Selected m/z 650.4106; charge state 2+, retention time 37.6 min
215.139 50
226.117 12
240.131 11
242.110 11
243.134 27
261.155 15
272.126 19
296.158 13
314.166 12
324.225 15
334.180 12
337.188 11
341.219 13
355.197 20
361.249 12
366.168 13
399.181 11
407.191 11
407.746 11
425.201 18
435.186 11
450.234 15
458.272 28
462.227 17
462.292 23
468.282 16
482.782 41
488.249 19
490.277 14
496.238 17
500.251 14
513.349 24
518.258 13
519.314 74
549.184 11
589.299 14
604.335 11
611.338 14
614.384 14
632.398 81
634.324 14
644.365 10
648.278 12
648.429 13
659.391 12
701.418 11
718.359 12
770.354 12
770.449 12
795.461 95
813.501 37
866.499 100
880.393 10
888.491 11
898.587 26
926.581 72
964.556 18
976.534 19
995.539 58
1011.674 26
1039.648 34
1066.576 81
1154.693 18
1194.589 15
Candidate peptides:
#1 YGLRPILLLNK, fairly confident
Modifications: none
Elemental formula: C62H106N16O14
Calculated monoisotopic mass: 1298.8074 Da
Precursor error: -0.6 ppm
Backbone bonds with an ion: 5 of 10
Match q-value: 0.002
Ion assignments: y_2 (261.155); b_3 (334.180); b_4 (490.277); b_7 (813.501); a_8 (898.587); b_8 (926.581); a_9 (1011.674); b_9 (1039.648)

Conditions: Sample: Arabidopsis thaliana. Digestion enzyme: trypsin. MS/MS acquired on maXis.